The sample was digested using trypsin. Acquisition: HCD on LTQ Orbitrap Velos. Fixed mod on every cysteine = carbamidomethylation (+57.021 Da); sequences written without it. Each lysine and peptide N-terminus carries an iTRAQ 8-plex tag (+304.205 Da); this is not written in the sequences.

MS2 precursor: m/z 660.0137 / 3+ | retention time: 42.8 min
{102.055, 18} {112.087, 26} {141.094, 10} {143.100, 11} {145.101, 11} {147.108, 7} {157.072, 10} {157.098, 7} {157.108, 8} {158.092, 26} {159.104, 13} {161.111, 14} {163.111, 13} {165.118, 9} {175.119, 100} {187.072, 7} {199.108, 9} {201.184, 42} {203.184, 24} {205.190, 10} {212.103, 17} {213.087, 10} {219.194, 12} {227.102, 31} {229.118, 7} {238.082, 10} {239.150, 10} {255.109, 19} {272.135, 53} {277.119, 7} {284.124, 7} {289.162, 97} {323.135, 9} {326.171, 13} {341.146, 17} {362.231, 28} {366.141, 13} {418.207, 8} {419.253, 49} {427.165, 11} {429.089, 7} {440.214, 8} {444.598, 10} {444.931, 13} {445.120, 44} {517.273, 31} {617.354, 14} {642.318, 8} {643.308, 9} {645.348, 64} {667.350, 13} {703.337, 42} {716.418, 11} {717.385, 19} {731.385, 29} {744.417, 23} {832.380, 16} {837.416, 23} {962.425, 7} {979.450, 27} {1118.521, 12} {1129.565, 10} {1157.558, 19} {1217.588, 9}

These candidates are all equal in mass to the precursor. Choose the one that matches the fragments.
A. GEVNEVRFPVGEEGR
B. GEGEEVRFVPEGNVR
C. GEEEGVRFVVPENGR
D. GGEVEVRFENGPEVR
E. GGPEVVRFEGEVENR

Answer: E
How many b and y ions match? 3 for A, 2 for B, 2 for C, 3 for D and 13 for E.

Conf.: 99%
Peak annotations: 102.055 (immonium E) | 112.087 (immonium R-NH3) | 157.108 (y1-H2O) | 158.092 (y1-NH3) | 175.119 (y1) | 187.072 (internal-EG) | 199.108 (internal-PE-CO) | 227.102 (internal-PE) | 229.118 (internal-EV) | 272.135 (y2-NH3) | 277.119 (internal-FE) | 284.124 (internal-GPE) | 289.162 (y2) | 326.171 (internal-PEV) | 362.231 (b1) | 418.207 (y3) | 419.253 (b2) | 517.273 (y4) | 617.354 (a4) | 645.348 (b4) | 667.350 (y11++) | 703.337 (y6) | 716.418 (a5) | 731.385 (b11++) | 744.417 (b5) | 832.380 (y7) | 962.425 (y8-NH3) | 979.450 (y8) | 1118.521 (y9-NH3) | 1217.588 (y10-NH3)